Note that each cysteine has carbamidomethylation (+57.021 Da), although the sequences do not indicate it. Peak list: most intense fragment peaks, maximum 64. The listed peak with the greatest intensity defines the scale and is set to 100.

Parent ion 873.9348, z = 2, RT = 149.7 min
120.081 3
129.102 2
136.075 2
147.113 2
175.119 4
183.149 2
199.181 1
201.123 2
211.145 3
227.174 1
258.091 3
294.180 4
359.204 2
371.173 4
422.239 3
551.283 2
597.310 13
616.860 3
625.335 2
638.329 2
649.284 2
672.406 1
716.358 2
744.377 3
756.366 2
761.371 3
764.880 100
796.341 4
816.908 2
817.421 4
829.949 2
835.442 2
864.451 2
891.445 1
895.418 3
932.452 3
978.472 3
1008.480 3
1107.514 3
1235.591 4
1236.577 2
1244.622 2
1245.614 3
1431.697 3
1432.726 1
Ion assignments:
120.08 → immonium F
175.12 → y1+
294.18 → int PPV
422.24 → int PPVQ
551.28 → int PPVQE
597.31 → y6+
716.36 → y13++
744.38 → y7+
756.37 → y14-NH3++
764.88 → y14++
891.45 → y8+
978.47 → y9+
1107.51 → y10+
1235.59 → y11+
1431.70 → y13+
What it could be: {"FAPPVQESFFPPGGNR": "99%"}
Mods: none
Mass error: +1.4 ppm
Bonds covered: 9 of 15
From protein: Phospholipid-transporting ATPase IC (ATP8B1, O43520)
Protein positions: 782-797
Species: Homo sapiens
Precursor neutral mass: 1745.855 Da
Order not shown by the fragments: F1-A2, P4-V5, P11-N15

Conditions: Sample source (organism): Homo sapiens. Sample conditions: material: colorectal tissue, microdissected cells (FFPE); clinical group: adenoma. Proteins were subjected to digestion with trypsin. Frag. method: HCD.